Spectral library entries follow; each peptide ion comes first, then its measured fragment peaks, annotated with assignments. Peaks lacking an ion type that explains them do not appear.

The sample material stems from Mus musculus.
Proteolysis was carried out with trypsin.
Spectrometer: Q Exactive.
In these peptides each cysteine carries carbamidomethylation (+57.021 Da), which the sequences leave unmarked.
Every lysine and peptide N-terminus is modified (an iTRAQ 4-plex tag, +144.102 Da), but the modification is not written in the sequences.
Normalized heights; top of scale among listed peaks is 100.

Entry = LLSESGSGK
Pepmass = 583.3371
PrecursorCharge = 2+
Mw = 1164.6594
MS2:
145.108; 84 [cleaved tag] / 230.198; 28 [a1] / 258.193; 53 [b1] / 291.215; 54 [y1] / 348.236; 44 [y2] /
371.277; 16 [b2] / 435.270; 25 [y3] / 440.299; 20 [b3-H2O] / 458.310; 12 [b3] / 492.290; 40 [y4] /
579.322; 89 [y5] / 587.352; 17 [b4] / 690.355; 19 [y6-H2O] / 708.365; 31 [y6] / 777.387; 14 [y7-H2O] /
795.397; 100 [y7] / 890.471; 11 [y8-H2O] / 908.481; 81 [y8]
Estimated confidence: 99%